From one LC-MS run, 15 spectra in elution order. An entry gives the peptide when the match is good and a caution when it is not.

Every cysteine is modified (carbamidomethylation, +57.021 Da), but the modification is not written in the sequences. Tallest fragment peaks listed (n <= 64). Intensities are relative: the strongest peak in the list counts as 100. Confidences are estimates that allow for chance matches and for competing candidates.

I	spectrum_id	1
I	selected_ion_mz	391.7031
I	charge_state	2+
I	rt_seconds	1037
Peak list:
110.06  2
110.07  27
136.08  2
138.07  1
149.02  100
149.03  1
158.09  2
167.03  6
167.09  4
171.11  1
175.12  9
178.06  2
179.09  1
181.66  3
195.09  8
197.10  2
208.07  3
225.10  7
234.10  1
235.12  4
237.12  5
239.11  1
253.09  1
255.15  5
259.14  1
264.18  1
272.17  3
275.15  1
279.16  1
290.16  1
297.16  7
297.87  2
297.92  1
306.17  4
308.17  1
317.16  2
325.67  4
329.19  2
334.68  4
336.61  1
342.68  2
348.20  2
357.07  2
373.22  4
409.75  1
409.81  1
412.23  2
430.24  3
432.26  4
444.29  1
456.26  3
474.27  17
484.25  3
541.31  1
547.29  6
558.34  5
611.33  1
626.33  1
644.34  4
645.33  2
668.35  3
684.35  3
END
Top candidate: unknown

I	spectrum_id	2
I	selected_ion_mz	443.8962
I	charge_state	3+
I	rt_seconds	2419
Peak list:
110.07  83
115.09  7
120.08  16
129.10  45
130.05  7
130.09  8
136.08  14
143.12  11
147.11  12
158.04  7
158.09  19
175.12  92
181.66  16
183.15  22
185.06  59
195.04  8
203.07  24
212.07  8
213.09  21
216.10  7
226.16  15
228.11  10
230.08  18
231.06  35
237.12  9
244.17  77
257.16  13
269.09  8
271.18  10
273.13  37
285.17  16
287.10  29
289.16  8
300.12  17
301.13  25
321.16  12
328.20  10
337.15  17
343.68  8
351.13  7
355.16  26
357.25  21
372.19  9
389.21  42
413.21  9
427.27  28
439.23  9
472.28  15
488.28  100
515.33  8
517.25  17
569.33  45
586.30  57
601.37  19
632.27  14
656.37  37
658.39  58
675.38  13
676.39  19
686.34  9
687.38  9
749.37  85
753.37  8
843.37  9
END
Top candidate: FKPLGGPDGGNGGR with an M+1 precursor (0.80)
Fragment matches:
175.12,y1
158.09,y1-NH3
517.25,y6
120.08,F immonium
632.27,y7
843.37,y10
289.16,y3

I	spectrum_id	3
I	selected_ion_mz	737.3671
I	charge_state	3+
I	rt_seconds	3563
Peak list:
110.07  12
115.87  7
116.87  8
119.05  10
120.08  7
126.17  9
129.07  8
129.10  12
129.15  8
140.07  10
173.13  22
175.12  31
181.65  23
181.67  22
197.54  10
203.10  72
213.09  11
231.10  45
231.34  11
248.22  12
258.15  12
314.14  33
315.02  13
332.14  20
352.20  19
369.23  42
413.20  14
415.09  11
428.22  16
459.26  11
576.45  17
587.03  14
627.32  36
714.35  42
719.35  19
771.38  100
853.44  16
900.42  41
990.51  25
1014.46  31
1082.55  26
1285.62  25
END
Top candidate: TETVLTAHASALNEGSGSNPPR with an M+1 precursor (0.99)
Cleavages seen: 12 of 21 | Species: Mycobacterium tuberculosis
Fragment matches:
771.38,y8
203.10,a2
231.10,b2
369.23,y3
714.35,y7
900.42,y9
627.32,y6
314.14,b3-H2O
175.12,y1
1014.46,y10
1082.55,b11
1285.62,y13
332.14,b3
352.20,y3-NH3
853.44,b8
413.20,b4-H2O
110.07,H immonium
213.09,b2-H2O

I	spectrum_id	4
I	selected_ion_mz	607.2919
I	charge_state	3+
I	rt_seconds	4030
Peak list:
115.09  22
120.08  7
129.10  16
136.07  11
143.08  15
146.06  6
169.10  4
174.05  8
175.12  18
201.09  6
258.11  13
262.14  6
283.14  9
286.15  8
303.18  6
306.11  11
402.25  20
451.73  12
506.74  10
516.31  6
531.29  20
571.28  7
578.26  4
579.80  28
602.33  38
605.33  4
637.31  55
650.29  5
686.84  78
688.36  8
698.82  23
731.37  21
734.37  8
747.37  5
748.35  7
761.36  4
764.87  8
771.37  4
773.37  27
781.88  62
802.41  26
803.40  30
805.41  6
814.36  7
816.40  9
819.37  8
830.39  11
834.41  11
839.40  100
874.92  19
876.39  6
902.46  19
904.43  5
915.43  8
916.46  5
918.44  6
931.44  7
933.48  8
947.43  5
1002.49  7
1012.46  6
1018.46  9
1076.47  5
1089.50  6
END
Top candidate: AADW(kyn)VDRAEAEAEVQR (0.90)
Cleavages seen: 15 of 15 | Species: Mycobacterium tuberculosis
Fragment matches:
839.40,y14++
686.84,y12++
781.88,y13++
637.31,y11++
602.33,y5
579.80,y10++
773.37,y13-NH3++
802.41,y7
115.09,a2
731.37,y6
531.29,y4
402.25,y3
874.92,y15++
175.12,y1
143.08,b2
258.11,b3
830.39,y14-H2O++
306.11,int. DW(kyn)
1018.46,b9
286.15,y2-NH3
931.44,y8
1002.49,y9
814.36,b15-H2O++
571.28,y10-NH3++
201.09,int. AE
1089.50,b10
303.18,y2

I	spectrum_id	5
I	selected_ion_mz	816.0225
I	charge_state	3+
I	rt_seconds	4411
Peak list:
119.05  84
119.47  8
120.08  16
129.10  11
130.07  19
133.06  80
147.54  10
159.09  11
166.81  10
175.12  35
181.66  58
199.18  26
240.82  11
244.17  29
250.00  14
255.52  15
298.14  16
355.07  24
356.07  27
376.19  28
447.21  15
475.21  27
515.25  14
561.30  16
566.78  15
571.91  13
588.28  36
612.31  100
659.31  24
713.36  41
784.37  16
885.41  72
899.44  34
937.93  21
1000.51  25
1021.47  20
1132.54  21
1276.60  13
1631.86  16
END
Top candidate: MPM(ox)VPGTWEQGSNEPEAPDGSGR with an M+1 precursor (0.55); else M(ox)PMVPGTWEQGSNEPEAPDGSGR with an M+1 precursor (0.35)
Species: Mycobacterium tuberculosis
Fragment matches, assuming the first:
885.41,y9
588.28,y6
175.12,y1
376.19,y4
475.21,b4
659.31,y7
298.14,int. PEA
447.21,a4
159.09,W immonium

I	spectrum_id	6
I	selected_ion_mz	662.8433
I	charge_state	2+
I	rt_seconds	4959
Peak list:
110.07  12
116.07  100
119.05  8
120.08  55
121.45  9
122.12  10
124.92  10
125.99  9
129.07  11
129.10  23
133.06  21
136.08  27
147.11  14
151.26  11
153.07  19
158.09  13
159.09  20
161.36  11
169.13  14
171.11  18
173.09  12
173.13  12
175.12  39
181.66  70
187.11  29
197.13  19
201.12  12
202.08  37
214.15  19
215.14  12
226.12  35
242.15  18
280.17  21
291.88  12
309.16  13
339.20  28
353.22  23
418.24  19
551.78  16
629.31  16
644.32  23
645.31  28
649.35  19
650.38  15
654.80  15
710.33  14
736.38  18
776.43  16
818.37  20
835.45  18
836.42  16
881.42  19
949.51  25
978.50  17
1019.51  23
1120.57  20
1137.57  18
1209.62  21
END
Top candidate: LGLPHMSVGGSTAP with an M+1 precursor (0.99)
Cleavages seen: 6 of 13 | Species: Mycobacterium tuberculosis
Fragment matches:
116.07,y1
202.08,int. GGS
187.11,y2
649.35,b6
736.38,b7
171.11,b2
1137.57,b12
835.45,b8
110.07,H immonium

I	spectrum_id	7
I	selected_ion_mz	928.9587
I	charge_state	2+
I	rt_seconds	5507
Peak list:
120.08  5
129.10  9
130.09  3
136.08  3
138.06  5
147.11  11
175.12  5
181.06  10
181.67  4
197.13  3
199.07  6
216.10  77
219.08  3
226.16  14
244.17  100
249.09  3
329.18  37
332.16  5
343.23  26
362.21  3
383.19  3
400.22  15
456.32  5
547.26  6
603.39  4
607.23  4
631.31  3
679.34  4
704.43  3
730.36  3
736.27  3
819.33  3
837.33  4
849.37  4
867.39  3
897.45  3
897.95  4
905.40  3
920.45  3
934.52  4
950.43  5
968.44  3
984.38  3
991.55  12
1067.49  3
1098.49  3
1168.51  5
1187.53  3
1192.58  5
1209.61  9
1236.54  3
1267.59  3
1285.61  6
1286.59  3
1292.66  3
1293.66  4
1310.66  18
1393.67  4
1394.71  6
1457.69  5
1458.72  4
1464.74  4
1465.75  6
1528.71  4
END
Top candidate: SQLAM(ox)TW(diox)GTETFIVPK (0.90)
Cleavages seen: 13 of 15 | Species: Mycobacterium tuberculosis
Fragment matches:
244.17,y2
216.10,b2
329.18,b3
343.23,y3
1310.66,y11
400.22,b4
226.16,y2-H2O
991.55,y9
147.11,y1
1209.61,y10
129.10,y1-H2O
1465.75,y13-CH4SO M+1
199.07,b2-NH3
547.26,b5
1457.69,y12
120.08,F immonium
456.32,y4
332.16,int. LAM(ox)
1192.58,y10-NH3
1464.74,y13-CH4SO
934.52,y8
1293.66,y11-NH3
603.39,y5
1528.71,y13
219.08,int. AM(ox)
1292.66,y11-H2O
704.43,y6
197.13,int. VP
920.45,p-NH3++
362.21,int. TFI
249.09,int. M(ox)T
383.19,b4-NH3
130.09,y1-NH3

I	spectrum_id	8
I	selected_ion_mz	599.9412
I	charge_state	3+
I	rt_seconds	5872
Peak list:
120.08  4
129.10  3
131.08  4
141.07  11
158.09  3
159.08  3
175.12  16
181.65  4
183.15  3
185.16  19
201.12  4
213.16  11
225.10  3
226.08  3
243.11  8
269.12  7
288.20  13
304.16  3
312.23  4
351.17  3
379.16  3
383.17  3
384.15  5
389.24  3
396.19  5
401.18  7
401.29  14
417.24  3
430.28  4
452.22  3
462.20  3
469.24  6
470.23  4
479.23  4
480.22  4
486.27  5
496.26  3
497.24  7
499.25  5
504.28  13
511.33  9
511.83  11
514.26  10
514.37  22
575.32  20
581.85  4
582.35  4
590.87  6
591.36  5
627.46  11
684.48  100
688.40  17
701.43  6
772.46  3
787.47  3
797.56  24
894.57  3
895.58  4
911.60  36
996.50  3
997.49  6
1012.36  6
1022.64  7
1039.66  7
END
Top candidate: VLVVDDDSDVLASLER and an iron(III) ion in place of three protons (+52.911 Da), position not fixed by the fragments (0.90)
Species: Mycobacterium tuberculosis
Fragment matches:
575.32,y5
185.16,a2
688.40,y6
175.12,y1
504.28,y4
213.16,b2
486.27,y4-H2O
312.23,b3
304.16,y2
417.24,y3
158.09,y1-NH3
787.47,y7

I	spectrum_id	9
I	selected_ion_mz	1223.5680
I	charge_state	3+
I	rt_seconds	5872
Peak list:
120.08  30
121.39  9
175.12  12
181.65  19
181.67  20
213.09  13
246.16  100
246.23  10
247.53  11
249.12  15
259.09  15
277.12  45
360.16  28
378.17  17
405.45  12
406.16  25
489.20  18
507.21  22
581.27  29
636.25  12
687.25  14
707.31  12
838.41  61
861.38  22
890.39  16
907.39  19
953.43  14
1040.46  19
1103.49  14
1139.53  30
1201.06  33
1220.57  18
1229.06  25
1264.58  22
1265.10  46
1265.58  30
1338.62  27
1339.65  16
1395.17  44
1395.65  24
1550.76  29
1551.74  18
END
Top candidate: ETFEESGVLFAGPVDQDHSAPNSIVSDASVYGDAR with an M+2 precursor (0.85)
Cleavages seen: 14 of 34 | Species: Mycobacterium tuberculosis
Fragment matches:
246.16,y2
838.41,y8
277.12,int. FE
1139.53,b10
120.08,F immonium
1550.76,y15
581.27,y5
360.16,b3-H2O
1229.06,y24++
406.16,int. FEE
861.38,b8-H2O
507.21,b4
1264.58,b24++
1040.46,y10
1220.57,y24-NH3++
489.20,b4-H2O
378.17,b3
1339.65,y13
249.12,int. TF
259.09,int. EE
953.43,y9
213.09,b2-H2O
636.25,b5
175.12,y1

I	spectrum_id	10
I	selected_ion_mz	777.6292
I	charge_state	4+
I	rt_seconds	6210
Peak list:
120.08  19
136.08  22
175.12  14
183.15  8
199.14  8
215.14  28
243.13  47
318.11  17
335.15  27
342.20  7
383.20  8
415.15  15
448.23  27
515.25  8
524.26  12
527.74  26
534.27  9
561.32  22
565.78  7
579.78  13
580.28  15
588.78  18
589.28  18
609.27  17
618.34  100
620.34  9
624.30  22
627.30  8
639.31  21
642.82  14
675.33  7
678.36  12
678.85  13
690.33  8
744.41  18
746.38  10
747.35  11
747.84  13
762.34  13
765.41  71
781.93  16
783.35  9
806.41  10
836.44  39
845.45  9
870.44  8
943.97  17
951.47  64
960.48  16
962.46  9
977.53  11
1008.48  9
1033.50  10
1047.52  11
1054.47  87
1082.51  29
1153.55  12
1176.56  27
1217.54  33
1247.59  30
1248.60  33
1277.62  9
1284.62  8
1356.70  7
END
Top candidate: LEVSAPDSDPHIPSLFAIYPTNDWHER with an M+1 precursor (0.60)
Fragment matches:
1054.47,y8
243.13,b2
1217.54,y9
215.14,a2
527.74,y8++
136.08,Y immonium
120.08,F immonium
609.27,y9++
415.15,int. PDSD
175.12,y1
627.30,y4
342.20,b3

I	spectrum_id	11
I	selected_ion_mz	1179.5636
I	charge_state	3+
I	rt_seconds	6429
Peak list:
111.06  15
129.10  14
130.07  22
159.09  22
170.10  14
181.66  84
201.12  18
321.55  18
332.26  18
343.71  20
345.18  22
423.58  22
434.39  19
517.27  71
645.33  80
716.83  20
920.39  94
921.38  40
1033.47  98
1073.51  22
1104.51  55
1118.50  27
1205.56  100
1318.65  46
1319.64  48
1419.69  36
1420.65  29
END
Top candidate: LGPPPDGSYSFNQAGVSGVTWTITALCDQPSGTR (0.90)
Cleavages seen: 8 of 33 | Species: Mycobacterium tuberculosis
Fragment matches:
1205.56,y11
1033.47,y9
920.39,y8
645.33,y6
517.27,y5
1104.51,y10
1318.65,y12
1419.69,y13
159.09,W immonium
345.18,int. SGVT
201.12,int. VT

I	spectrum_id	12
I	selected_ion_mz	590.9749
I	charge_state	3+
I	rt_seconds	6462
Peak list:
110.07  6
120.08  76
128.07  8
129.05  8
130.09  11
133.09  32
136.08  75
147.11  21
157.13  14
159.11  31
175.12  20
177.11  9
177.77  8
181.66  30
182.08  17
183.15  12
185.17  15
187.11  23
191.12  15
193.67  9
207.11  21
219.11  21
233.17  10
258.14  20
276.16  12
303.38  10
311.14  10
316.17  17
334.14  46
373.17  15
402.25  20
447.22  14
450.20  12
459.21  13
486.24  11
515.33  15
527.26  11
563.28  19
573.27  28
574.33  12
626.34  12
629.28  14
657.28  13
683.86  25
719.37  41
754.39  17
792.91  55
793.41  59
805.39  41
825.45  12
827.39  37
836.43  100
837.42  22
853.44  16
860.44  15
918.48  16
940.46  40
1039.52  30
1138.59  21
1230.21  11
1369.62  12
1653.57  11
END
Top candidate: unidentified

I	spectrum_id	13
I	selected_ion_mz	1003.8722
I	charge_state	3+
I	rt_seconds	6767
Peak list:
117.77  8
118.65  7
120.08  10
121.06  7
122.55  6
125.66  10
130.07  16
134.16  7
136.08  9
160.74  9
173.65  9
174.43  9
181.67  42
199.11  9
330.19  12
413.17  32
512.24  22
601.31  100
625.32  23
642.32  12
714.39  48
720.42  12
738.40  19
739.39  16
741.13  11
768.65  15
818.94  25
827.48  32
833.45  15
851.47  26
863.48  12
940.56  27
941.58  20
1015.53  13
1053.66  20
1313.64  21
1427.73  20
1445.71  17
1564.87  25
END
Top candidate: TVAHDLTLYDTTIPEGEVLLLLPGSANR with an M+1 precursor (0.90)
Cleavages seen: 7 of 27 | Species: Mycobacterium tuberculosis
Fragment matches:
601.31,y6
714.39,y7
413.17,int. PEGE
827.48,y8
940.56,y9
851.47,b8
1564.87,y15
625.32,int. PEGEVL
512.24,int. PEGEV
1313.64,b12-H2O
1053.66,y10
833.45,b8-H2O
136.08,Y immonium

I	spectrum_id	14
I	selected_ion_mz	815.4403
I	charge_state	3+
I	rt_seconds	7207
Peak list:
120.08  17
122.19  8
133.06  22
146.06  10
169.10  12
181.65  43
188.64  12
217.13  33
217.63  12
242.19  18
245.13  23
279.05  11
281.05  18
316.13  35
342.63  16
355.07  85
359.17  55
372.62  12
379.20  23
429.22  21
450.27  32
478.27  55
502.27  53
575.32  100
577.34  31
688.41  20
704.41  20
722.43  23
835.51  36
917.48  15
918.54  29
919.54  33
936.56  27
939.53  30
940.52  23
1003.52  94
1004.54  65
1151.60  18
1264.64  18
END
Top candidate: QPLGVVAGITPFNFPAM(ox)IPLW(diox)K (0.35)
Fragment matches:
575.32,y4
1003.52,y8
359.17,int. PFN
478.27,y3
502.27,y8++
835.51,b9
316.13,int. PAM(ox)
217.13,int. PF-CO
919.54,b10-H2O M+1
577.34,b6-NH3
939.53,y8-CH4SO
918.54,b10-H2O
936.56,b10
722.43,b8
245.13,int. PF
379.20,b4-NH3
429.22,int. PAM(ox)I
688.41,y5
704.41,b8-H2O
1264.64,y10
120.08,F immonium
917.48,y16-NH3++
169.10,int. PA

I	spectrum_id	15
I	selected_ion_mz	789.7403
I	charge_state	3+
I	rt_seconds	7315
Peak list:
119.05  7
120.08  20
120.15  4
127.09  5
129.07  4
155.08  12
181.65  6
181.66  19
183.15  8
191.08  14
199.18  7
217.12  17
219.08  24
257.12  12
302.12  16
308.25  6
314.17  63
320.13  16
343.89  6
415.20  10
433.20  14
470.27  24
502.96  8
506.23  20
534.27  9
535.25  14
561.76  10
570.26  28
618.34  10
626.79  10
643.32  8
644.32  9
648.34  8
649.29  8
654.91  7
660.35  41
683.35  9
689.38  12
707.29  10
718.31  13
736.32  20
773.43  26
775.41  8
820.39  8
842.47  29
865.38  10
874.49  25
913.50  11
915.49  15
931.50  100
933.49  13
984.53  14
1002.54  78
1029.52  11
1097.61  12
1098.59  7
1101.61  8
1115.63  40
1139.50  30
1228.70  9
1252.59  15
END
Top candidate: M(ox)ATITDSFQQLLAGTLW(kyn)RPPT (0.90)
Cleavages seen: 15 of 20 | Species: Mycobacterium tuberculosis
Fragment matches:
931.50,y8
1002.54,y9
314.17,y3
660.35,y5
1115.63,y10
1139.50,b10
773.43,y6
874.49,y7
470.27,y4
219.08,b2
120.08,F immonium
736.32,b7
217.12,y2
320.13,b3
302.12,b3-H2O
1252.59,b11
191.08,a2
984.53,y9-H2O
718.31,b7-H2O
1097.61,y10-H2O
257.12,int. QQ
155.08,b2-CH4SO
913.50,y8-H2O
865.38,b8-H2O
415.20,b4-H2O
534.27,b5
1228.70,y11
649.29,b6
643.32,y5-NH3
1098.59,y10-NH3
129.07,int. AG

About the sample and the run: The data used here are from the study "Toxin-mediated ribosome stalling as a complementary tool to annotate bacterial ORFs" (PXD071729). The sample was taken from Mycobacterium tuberculosis H37Rv. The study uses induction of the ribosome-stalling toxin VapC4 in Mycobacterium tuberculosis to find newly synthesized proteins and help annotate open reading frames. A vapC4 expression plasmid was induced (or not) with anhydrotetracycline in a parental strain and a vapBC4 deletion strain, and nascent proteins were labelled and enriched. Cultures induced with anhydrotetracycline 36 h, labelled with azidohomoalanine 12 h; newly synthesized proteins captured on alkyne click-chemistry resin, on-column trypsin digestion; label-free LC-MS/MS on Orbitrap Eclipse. The protein sample was treated with trypsin for digestion. Analysis was carried out on Orbitrap Eclipse.